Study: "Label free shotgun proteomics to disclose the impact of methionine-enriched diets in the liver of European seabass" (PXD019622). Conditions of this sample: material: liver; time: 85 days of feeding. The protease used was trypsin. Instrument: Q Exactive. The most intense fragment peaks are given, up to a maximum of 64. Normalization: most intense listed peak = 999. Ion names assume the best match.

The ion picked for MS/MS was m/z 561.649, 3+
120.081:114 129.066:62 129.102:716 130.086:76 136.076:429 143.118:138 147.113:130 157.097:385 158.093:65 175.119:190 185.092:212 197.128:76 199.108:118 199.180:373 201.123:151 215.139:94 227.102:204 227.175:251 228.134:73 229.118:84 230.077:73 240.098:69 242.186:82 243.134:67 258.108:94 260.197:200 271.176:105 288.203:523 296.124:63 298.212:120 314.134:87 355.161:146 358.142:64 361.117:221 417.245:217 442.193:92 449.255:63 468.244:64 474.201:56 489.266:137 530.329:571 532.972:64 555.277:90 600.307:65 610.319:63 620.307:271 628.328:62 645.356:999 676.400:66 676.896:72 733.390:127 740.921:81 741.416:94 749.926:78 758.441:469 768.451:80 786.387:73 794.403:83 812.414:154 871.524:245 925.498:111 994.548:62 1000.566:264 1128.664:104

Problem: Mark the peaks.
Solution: y1 +R = 175.119; y2 +L = 288.203; y3 +E = 417.245; y4 +L = 530.329; y5 +D = 645.356; y6 +L = 758.441; y7 +L = 871.524; y8 +E = 1000.566; y9 +K = 1128.664; y12^2 +EQL = 749.926; b2 +SP = 185.092; b3 +E = 314.134; b4 +Q = 442.193; b5 +L = 555.277; b7 +KE = 812.414; b8 +L = 925.498; y1-NH3 = 158.093; y2-NH3 = 271.176; y5-NH3 = 628.328; y6-NH3 = 741.416; y11-H2O^2 = 676.400; y11-NH3^2 = 676.896; y12-H2O^2 = 740.921; b3-H2O = 296.124; b7-H2O = 794.403; a2 = 157.097; internal PE-CO = 199.108; internal LL-CO = 199.180; internal LD-CO = 201.123; internal EL-CO = 215.139; internal PE = 227.102; internal LL = 227.175; internal LD = 229.118; internal EQ-H2O = 240.098; internal LK = 242.186; internal EL = 243.134; internal EQ = 258.108; internal PEQ = 355.161; internal PEQL = 468.244

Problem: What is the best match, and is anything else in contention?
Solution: SPEQLKELLDLELR (confidence 99%)

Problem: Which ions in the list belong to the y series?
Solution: y1, y2, y3, y4, y5, y6, y7, y8, y9 and y12.

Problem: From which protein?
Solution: Glutamate decarboxylase like 1 (LOC127367357, A0A8C4ETV1), residues 66 to 79.

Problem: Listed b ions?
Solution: b2, b3, b4, b5, b7 and b8.